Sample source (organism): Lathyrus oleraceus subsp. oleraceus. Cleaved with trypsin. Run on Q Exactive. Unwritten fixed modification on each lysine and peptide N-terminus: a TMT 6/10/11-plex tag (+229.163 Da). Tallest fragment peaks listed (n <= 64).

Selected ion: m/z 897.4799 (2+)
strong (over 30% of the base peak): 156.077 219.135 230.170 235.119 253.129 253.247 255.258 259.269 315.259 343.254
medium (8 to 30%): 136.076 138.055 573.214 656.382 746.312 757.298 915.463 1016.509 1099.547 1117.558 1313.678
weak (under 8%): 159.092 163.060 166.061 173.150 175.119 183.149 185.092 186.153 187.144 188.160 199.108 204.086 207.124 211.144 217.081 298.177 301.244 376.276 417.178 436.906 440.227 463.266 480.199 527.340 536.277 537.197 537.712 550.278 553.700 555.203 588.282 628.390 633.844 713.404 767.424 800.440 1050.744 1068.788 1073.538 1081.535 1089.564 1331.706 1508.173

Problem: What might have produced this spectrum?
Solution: IPSEGSDTTITPLPH
Probability: 0.99

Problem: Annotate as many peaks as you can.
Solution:
| m/z | ion |
|---|---|
| 156.077 | y(1) |
| 183.149 | int. PL-CO |
| 185.092 | int. PS |
| 199.108 | int. TP |
| 211.144 | int. PL |
| 217.081 | int. SE |
| 230.170 | cleaved tag |
| 235.119 | y(2)-H2O |
| 253.129 | y(2) |
| 315.259 | a(1) |
| 343.254 | b(1) |
| 463.266 | y(4) |
| 527.340 | b(3) |
| 573.214 | int. PSEGSD |
| 628.390 | a(4) |
| 656.382 | b(4) |
| 713.404 | b(5) |
| 800.440 | b(6) |
| 915.463 | b(7) |
| 1016.509 | b(8) |
| 1089.564 | a(9) |
| 1099.547 | b(9)-H2O |
| 1117.558 | b(9) |
| 1313.678 | b(11)-H2O |

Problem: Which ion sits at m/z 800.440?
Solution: What appears at m/z 800.440 is b(6), namely the first 6 residues (IPSEGS), charge 1+.

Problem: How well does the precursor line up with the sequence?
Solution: Using the theoretical m/z of 897.4778, one obtains an error of +2.4 ppm.

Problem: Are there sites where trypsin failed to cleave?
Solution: Zero.